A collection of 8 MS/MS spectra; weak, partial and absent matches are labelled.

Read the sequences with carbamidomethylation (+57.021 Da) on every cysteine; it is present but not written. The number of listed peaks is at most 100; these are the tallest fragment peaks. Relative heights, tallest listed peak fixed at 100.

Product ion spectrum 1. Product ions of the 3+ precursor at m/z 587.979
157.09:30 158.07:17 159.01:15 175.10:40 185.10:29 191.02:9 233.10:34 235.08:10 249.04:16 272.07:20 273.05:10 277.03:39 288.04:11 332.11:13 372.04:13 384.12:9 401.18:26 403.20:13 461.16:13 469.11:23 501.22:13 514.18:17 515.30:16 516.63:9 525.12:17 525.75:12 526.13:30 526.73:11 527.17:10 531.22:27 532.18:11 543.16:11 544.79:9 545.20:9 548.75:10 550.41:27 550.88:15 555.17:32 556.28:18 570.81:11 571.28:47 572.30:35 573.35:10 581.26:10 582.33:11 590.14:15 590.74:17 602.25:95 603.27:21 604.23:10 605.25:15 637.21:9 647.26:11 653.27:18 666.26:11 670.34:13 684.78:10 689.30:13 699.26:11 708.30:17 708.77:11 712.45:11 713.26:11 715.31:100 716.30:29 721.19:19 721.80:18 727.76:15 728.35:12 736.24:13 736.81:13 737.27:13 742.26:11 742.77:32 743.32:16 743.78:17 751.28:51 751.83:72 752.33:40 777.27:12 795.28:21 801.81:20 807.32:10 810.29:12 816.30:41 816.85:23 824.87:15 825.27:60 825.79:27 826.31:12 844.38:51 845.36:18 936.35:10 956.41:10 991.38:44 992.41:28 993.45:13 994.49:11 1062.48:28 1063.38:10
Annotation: -
Call: not identified

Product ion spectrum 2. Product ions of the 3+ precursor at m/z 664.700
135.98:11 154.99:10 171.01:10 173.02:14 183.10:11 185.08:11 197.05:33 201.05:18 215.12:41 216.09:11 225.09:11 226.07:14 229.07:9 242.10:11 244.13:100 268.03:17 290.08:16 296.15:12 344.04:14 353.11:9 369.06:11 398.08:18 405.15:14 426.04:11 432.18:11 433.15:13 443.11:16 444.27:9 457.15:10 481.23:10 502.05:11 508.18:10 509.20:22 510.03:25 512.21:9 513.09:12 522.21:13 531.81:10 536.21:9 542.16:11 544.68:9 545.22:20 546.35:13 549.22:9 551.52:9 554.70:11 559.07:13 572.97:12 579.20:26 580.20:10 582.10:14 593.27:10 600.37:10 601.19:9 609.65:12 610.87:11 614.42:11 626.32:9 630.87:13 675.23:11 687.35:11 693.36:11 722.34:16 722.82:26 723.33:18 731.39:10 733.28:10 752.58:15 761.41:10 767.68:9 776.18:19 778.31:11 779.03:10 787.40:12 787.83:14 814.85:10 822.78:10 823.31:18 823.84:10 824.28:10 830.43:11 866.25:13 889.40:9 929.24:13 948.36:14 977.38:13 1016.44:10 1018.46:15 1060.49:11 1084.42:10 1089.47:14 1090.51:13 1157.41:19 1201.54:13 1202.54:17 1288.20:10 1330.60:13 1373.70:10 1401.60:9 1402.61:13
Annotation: -
Call: none found

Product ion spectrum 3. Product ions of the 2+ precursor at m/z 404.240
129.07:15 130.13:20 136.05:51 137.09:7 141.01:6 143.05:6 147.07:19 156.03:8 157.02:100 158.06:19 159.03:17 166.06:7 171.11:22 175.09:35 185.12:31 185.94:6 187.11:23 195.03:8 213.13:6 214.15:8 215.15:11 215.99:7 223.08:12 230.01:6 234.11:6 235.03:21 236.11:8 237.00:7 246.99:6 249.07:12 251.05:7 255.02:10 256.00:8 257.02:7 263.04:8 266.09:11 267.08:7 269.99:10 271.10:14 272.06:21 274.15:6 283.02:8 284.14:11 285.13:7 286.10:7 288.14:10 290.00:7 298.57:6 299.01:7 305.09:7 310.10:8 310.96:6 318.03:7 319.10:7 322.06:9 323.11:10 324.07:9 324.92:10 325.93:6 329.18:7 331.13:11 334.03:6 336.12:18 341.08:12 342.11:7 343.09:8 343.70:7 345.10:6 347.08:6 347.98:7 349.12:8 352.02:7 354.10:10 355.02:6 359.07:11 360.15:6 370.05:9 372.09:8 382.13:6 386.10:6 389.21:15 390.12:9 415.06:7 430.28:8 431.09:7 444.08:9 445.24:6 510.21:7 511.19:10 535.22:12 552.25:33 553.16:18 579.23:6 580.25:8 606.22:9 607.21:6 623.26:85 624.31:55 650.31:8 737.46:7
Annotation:
175.09 → y1
288.14 → y2
389.21 → y3
552.25 → y4
623.26 → y5
185.12 → b2
271.10 → y2-17
535.22 → y4-17
157.02 → a2
136.05 → imm Y
Call: ALAYTIR
Estimated confidence: 80%
Also possible: other (prob. 20%)

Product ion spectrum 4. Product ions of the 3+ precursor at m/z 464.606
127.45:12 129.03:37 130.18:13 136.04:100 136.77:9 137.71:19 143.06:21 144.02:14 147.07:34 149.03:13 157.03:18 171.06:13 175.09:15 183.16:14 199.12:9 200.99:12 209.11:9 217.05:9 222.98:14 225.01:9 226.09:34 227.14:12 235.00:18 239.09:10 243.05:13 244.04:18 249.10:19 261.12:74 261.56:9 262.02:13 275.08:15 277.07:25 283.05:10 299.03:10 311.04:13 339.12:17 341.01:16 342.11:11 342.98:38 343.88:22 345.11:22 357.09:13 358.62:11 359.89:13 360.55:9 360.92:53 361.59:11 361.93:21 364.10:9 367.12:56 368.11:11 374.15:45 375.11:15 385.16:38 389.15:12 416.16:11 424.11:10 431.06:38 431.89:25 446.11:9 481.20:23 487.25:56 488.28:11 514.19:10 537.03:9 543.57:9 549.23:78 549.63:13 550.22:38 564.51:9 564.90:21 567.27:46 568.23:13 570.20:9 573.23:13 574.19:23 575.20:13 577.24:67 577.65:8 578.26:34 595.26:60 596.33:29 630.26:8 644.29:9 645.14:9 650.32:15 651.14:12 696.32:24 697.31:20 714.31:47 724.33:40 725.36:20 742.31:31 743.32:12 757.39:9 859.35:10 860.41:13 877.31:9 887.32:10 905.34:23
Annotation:
147.07 → y1
261.12 → y2
374.15 → y3
487.25 → y4
650.32 → y5
385.16 → b3
595.26 → b5
742.31 → b6
905.34 → b7
129.03 → y1-18
243.05 → y2-18
367.12 → b3-18
244.04 → y2-17 or y4(2+)
136.04 → imm Y
375.11 → y3 13C
488.28 → y4 13C
596.33 → b5 13C
743.32 → b6 13C
Call: EVRPIFYLINK
Estimated confidence: 95%
Protein: Dynamin (Tery_2546, Q111S7) | Protein's organism: Trichodesmium erythraeum

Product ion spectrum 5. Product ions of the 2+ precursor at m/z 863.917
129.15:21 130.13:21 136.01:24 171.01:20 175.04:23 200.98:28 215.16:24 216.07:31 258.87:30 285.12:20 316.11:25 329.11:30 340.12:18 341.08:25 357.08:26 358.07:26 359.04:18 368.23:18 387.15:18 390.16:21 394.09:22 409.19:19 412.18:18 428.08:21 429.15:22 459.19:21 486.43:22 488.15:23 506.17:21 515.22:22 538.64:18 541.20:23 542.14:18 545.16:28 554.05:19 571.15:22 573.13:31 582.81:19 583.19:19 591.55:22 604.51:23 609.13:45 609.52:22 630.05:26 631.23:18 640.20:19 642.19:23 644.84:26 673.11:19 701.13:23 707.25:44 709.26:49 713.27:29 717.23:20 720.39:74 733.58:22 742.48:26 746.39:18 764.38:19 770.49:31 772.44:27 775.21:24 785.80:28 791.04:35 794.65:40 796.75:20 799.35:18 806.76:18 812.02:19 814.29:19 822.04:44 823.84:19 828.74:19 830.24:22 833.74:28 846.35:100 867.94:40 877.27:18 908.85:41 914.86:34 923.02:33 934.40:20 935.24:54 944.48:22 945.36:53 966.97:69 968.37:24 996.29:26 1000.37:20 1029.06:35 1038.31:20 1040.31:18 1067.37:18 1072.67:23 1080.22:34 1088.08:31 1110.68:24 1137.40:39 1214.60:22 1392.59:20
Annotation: -
Call: unidentified

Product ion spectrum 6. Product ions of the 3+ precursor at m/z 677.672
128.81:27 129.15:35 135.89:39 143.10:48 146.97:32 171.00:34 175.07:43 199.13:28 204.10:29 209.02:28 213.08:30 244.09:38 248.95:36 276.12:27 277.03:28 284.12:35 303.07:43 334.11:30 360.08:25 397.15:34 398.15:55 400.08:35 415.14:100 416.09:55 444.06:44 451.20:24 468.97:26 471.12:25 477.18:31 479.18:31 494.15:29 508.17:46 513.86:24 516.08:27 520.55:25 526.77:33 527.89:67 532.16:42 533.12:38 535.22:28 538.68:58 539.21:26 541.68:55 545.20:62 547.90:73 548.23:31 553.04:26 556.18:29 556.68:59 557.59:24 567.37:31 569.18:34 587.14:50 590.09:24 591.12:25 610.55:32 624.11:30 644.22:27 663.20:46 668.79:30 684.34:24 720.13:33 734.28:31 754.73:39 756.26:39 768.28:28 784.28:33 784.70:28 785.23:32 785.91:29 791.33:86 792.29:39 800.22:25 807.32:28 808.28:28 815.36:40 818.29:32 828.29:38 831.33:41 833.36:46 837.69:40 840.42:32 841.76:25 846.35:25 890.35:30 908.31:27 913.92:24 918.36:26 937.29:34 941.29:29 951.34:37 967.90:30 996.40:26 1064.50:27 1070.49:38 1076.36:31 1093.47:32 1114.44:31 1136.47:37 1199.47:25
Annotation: -
Call: no confident match

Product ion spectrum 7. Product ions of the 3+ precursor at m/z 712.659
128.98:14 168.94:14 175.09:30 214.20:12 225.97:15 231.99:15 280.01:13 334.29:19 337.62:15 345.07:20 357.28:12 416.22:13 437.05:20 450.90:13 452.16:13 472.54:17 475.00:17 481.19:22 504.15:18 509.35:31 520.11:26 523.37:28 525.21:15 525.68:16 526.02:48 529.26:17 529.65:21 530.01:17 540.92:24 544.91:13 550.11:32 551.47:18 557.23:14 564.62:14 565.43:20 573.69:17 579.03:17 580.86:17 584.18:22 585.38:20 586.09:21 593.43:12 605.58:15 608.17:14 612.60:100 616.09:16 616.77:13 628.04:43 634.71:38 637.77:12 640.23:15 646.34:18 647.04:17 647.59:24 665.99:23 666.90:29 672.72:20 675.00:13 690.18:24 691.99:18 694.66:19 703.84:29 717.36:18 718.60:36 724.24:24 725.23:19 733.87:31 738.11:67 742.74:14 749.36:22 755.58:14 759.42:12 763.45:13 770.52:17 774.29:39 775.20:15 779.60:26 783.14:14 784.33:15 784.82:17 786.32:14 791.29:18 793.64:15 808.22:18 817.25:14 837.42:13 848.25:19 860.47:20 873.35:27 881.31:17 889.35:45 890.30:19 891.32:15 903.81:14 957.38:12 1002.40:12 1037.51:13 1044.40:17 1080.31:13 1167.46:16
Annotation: -
Call: no reliable match

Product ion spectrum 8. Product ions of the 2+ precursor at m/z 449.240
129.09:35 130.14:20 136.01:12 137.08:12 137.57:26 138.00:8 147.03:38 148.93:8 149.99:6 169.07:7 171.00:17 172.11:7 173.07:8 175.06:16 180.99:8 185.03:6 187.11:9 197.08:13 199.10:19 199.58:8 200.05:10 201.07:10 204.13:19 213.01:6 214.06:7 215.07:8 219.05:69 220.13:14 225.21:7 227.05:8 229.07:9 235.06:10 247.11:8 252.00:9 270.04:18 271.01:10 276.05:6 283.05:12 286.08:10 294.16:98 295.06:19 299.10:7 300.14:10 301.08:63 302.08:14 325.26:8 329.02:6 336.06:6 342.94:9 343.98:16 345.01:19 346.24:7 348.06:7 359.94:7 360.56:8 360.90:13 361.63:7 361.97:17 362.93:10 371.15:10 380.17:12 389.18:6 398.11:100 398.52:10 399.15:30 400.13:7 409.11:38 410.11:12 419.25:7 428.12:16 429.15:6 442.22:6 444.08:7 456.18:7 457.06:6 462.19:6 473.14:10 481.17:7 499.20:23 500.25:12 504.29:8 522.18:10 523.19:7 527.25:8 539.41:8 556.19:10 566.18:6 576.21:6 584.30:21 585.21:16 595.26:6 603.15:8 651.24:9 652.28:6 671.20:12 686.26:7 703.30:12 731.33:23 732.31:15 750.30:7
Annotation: -
Call: no peptide assigned

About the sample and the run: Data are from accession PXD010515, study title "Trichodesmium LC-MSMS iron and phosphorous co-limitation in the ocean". The sample analysed here came from Trichodesmium erythraeum IMS101. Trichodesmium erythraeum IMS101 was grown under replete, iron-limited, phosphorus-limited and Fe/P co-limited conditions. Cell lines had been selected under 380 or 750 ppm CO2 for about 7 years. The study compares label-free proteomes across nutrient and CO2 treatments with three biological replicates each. Conditions of this sample: strain: IMS101. The proteins underwent trypsin digestion. The spectra were recorded on Orbitrap Fusion. Fragment tolerance: 0.5 m/z.